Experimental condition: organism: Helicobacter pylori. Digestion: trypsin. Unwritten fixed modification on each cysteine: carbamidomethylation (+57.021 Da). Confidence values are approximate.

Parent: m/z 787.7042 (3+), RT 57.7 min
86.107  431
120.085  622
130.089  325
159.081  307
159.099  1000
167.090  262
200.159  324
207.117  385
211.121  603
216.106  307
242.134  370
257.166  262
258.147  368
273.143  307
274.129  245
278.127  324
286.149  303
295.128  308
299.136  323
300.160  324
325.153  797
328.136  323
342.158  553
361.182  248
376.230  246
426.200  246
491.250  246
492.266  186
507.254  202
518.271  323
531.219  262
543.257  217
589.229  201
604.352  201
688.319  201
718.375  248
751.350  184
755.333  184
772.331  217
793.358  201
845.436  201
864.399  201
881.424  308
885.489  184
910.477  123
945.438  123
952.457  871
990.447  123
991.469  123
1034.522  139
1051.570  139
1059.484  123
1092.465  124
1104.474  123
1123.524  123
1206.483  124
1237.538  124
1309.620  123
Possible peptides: {"SATTLFGSGWNWATYNLDTQK": 0.90}
Mods: none
Precursor error: -7.0 ppm
Matched intensity: 32%
Species: Helicobacter pylori
Neutral mass: 2360.091 Da
What each peak is: 376.230 (y3), 491.250 (y4), 604.352 (y5), 718.375 (y6), 881.424 (y7), 1051.570 (y18 2+), 159.081 (b2), 361.182 (b4), 130.089 (y1-NH3), 257.166 (y2-H2O), 258.147 (y2-NH3), 864.399 (y7-NH3), 518.271 (y9-H2O 2+), 990.447 (b10-H2O), 1104.474 (b11-H2O), 120.085 (imm(F)), 159.099 (imm(W))